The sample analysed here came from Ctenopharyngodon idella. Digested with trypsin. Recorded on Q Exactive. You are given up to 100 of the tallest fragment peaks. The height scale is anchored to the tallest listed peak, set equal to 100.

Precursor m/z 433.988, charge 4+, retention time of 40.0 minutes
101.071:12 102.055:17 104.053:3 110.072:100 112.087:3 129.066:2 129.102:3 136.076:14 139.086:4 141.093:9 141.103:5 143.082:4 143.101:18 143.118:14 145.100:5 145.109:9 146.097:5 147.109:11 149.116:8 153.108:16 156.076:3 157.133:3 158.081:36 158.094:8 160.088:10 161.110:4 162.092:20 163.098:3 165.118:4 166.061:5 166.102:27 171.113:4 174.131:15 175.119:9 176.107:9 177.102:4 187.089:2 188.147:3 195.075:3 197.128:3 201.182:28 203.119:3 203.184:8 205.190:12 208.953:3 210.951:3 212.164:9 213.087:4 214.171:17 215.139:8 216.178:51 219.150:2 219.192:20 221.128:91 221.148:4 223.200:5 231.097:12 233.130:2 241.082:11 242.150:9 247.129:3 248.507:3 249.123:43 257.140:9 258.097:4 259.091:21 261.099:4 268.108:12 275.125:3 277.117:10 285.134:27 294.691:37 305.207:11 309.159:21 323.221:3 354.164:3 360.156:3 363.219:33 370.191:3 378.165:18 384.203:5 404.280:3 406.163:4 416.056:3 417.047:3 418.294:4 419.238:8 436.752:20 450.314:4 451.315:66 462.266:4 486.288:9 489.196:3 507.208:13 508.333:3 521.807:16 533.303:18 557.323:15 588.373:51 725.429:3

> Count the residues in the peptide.
Number of residues: 12.

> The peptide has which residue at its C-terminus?
K, lysine.

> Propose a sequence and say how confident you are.
TFEEIAAVFHHK[iTRAQ8plex]
How sure: 99%
Competing matches: none in contention

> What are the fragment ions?
110.07 [immonium H]; 221.13 [a2+]; 451.32 [y1+]; 588.37 [y2+]; 249.12 [b2+]; 294.69 [y2++]; 363.22 [y3++]; 285.13 [internal FH]; 259.09 [internal EE]; 436.75 [y4++]; 378.17 [b3+]; 102.06 [immonium E]; 521.81 [y6++]; 557.32 [y7++]; 143.12 [internal AV-CO]; 507.21 [b4+]; 231.10 [internal EE-CO]; 241.08 [internal EE-H2O]; 277.12 [internal FE]; 257.14 [internal FH-CO]; 486.29 [y5++]; 242.15 [internal AAV]; 384.20 [internal VFH]; 171.11 [internal AV]; 143.08 [internal AA]; 725.43 [y3+]; 247.13 [internal HH-CO]; 275.13 [internal HH]; 360.16 [b3-H2O+]; 489.20 [b4-H2O+]

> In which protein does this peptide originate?
Glucose transporter 2 (glut2, A0A6B7GUU1), residues 469 to 480.